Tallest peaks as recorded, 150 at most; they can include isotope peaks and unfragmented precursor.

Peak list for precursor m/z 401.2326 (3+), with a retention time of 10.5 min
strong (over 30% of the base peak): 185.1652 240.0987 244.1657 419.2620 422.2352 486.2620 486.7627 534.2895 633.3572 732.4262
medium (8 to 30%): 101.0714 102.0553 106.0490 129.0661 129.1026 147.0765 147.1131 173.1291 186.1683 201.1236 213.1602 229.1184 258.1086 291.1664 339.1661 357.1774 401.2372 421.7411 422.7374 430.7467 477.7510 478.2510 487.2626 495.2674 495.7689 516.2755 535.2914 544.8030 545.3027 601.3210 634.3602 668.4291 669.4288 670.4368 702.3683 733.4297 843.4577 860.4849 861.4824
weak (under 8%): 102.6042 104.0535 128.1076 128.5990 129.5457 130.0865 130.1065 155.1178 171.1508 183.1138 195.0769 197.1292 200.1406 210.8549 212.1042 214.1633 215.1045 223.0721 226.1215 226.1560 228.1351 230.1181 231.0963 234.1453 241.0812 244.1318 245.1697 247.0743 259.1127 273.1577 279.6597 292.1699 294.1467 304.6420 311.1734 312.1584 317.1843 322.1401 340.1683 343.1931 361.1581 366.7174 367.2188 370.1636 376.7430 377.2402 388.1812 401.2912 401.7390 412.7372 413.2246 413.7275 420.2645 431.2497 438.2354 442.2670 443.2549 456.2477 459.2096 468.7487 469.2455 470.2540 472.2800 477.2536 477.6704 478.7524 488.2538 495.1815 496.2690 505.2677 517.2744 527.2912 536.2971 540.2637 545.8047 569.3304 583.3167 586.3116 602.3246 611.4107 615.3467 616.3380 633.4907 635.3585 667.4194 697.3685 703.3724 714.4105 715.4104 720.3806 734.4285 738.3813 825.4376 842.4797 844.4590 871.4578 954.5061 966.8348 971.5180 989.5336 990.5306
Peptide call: LVEQVVDKGSK (prob. 0.99)
Modifications: none
Chemical formula: C52H92N14O18
Mass error: +3.8 ppm
Bonds covered: 10 of 10
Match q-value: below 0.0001
Precursor neutral mass: 1200.676 Da
Order not shown by the fragments: none
Fragment assignments:
m/z 101.07: Q immonium
m/z 102.06: E immonium
m/z 129.10: y1-H2O
m/z 130.09: y1-NH3
m/z 130.11: y1-H2O iso1
m/z 147.11: y1
m/z 185.17: a2
m/z 186.17: a2 iso1
m/z 200.14: internal-QV-CO
m/z 201.12: internal-VE-CO
m/z 213.16: b2
m/z 214.16: b2 iso1
m/z 215.10: internal-VD
m/z 228.14: internal-QV
m/z 229.12: internal-VE
m/z 234.15: y2
m/z 240.10: internal-EQ-H2O
m/z 244.13: internal-DK
m/z 258.11: internal-EQ
m/z 259.11: internal-EQ iso1
m/z 273.16: y3-H2O
m/z 291.17: y3
m/z 292.17: y3 iso1
m/z 317.18: y6²⁺
m/z 339.17: internal-VEQ-H2O
m/z 340.17: internal-VEQ-H2O iso1
m/z 357.18: internal-VEQ
m/z 366.72: y7²⁺
m/z 367.22: y7²⁺ iso1
m/z 388.18: internal-DKGS
m/z 419.26: y4
m/z 420.26: y4 iso1
m/z 421.74: y8-H2O²⁺
m/z 422.24: y8-NH3²⁺
m/z 422.74: y8-NH3²⁺ iso1
m/z 430.75: y8²⁺
m/z 431.25: y8²⁺ iso1
m/z 442.27: internal-VVDK
m/z 456.25: internal-VEQV
m/z 486.26: y9-H2O²⁺
m/z 486.76: y9-H2O²⁺ iso1
m/z 487.26: y9-H2O²⁺ iso2
m/z 495.27: y9²⁺
m/z 495.77: y9²⁺ iso1
m/z 496.27: y9²⁺ iso2
m/z 516.28: y5-H2O
m/z 517.27: y5-H2O iso1
m/z 534.29: y5
m/z 535.29: y5 iso1
m/z 536.30: y5 iso2
m/z 544.80: y10²⁺
m/z 545.30: y10²⁺ iso1
m/z 545.80: y10²⁺ iso2
m/z 569.33: b5
m/z 615.35: y6-H2O
m/z 633.36: y6
m/z 634.36: y6 iso1
m/z 635.36: y6 iso2
m/z 714.41: y7-H2O
m/z 715.41: y7-H2O iso1
m/z 732.43: y7
m/z 733.43: y7 iso1
m/z 734.43: y7 iso2
m/z 842.48: y8-H2O
m/z 843.46: y8-NH3
m/z 844.46: y8-NH3 iso1
m/z 860.48: y8
m/z 861.48: y8 iso1
m/z 971.52: y9-H2O
m/z 989.53: y9
m/z 990.53: y9 iso1

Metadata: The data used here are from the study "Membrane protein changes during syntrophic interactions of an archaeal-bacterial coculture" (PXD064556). Species in the dataset: Nitratidesulfovibrio vulgaris str. Hildenborough and Methanococcus maripaludis S2. Sample conditions: treatment: monoculture; material: whole cells; medium: CCMA medium, anaerobic, 37 °C; time: stationary phase. Protein digestion was performed with trypsin. Fragmentation was carried out by HCD, with Orbitrap Exploris 480 as the instrument.